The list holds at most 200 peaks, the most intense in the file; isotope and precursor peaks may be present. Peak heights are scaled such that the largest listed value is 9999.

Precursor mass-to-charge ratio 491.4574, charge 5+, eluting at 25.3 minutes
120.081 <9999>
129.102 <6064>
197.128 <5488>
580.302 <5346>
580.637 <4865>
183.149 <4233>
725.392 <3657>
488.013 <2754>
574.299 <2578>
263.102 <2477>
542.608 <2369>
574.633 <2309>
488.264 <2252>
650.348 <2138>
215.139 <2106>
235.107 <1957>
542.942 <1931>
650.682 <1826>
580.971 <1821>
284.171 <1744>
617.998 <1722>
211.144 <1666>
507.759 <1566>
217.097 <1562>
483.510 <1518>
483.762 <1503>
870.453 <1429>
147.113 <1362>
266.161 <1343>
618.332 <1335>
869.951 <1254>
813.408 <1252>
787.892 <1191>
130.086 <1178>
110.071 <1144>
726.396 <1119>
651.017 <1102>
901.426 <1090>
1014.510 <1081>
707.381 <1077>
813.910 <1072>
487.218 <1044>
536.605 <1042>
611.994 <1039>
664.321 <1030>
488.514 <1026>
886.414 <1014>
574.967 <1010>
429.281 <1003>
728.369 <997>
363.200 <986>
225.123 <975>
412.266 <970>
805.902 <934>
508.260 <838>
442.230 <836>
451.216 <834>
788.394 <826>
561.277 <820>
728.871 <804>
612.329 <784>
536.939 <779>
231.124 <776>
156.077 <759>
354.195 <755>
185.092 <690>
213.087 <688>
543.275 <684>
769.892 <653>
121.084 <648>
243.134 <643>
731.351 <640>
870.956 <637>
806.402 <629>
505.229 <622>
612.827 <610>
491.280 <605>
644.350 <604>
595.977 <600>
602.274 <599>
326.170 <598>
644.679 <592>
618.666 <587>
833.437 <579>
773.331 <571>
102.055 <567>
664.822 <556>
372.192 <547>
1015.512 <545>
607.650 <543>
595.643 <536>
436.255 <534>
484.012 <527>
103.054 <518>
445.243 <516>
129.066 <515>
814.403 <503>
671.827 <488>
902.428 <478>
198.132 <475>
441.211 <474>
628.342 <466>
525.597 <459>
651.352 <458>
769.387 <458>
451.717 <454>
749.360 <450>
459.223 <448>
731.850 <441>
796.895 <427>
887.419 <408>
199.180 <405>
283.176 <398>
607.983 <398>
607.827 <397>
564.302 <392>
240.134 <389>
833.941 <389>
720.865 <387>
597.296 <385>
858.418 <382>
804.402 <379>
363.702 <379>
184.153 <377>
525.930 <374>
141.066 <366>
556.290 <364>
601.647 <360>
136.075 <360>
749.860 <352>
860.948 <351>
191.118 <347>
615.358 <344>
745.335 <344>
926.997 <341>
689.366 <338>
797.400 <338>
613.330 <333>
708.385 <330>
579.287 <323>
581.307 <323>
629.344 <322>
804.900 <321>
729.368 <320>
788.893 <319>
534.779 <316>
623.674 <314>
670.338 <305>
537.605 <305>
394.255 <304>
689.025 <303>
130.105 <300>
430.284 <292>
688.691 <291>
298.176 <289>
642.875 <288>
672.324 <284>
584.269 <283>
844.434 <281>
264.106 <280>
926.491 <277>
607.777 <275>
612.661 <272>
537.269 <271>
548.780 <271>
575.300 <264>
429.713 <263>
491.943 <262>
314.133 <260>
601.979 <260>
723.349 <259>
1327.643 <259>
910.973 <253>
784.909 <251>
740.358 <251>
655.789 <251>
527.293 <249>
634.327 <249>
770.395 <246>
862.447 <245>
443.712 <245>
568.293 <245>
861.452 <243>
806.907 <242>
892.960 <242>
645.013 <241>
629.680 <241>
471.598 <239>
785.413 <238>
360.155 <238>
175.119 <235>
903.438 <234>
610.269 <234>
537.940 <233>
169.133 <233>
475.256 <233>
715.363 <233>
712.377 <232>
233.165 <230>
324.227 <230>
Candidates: {"ELFDPIISDRHGGYKPTDKHK": "secure, 99%"}
Modifications: none
Monoisotopic mass: 2452.2499 Da
Error: +0.3 ppm
Intensity explained: 55%
Bonds covered: 15 of 20
From protein: Creatine kinase M-type (CKM, P06732)
Order not fixed by the main ion series: E1-L2, H11-K15
What each peak is: 147.11 -> y1; 284.17 -> y2; 412.27 -> y3; 527.29 -> y4; 628.34 -> y5; 725.39 -> y6; 363.20 -> y6++; 634.33 -> y11++; 712.38 -> y12++; 475.26 -> y12+++; 769.89 -> y13++; 813.41 -> y14++; 542.61 -> y14+++; 869.95 -> y15++; 580.30 -> y15+++; 926.49 -> y16++; 618.00 -> y16+++; 650.35 -> y17+++; 688.69 -> y18+++; 243.13 -> b2; 505.23 -> b4; 715.36 -> b6; 129.10 -> y1-H2O; 130.09 -> y1-NH3; 266.16 -> y2-H2O; 394.26 -> y3-H2O; 707.38 -> y6-H2O; 354.20 -> y6-H2O++; 804.40 -> y14-H2O++; 860.95 -> y15-H2O++; 225.12 -> b2-H2O; 372.19 -> b3-H2O; 487.22 -> b4-H2O; 584.27 -> b5-H2O; 102.06 -> a1; 215.14 -> a2; 183.15 -> int. PI-CO; 185.09 -> int. DP-CO; 211.14 -> int. PI; 213.09 -> int. DP; 235.11 -> int. FD-CO; 263.10 -> int. FD; 314.13 -> int. PTD; 324.23 -> int. PII; 326.17 -> int. DPI; 360.16 -> int. FDP; 442.23 -> int. KPTD; 579.29 -> int. PTDKH; 110.07 -> imm. H; 120.08 -> imm. F; 136.08 -> imm. Y; 121.08 -> imm. F iso1; 130.11 -> y1-H2O iso1; 184.15 -> int. PI-CO iso1; 264.11 -> int. FD iso1; 363.70 -> y6++ iso1; 542.94 -> y14+++ iso1; 543.28 -> y14+++ iso2; 580.64 -> y15+++ iso1; 580.97 -> y15+++ iso2; 581.31 -> y15+++ iso3; 618.33 -> y16+++ iso1; 618.67 -> y16+++ iso2; 629.34 -> y5 iso1; 650.68 -> y17+++ iso1; 651.02 -> y17+++ iso2; 651.35 -> y17+++ iso3; 689.03 -> y18+++ iso1; 708.39 -> y6-H2O iso1; 726.40 -> y6 iso1; 770.40 -> y13++ iso1; 804.90 -> y14-H2O++ iso1; 813.91 -> y14++ iso1; 861.45 -> y15-H2O++ iso1; 870.45 -> y15++ iso1; 870.96 -> y15++ iso2; 927.00 -> y16++ iso1

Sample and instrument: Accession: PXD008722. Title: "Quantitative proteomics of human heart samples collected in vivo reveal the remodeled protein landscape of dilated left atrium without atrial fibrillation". The biological source of the sample is Homo sapiens. Sample conditions: material: right atrium biopsy; clinical group: mitral valve regurgitation; fraction: 8. Proteolytic enzyme: trypsin. Data were collected with HCD fragmentation on Q Exactive.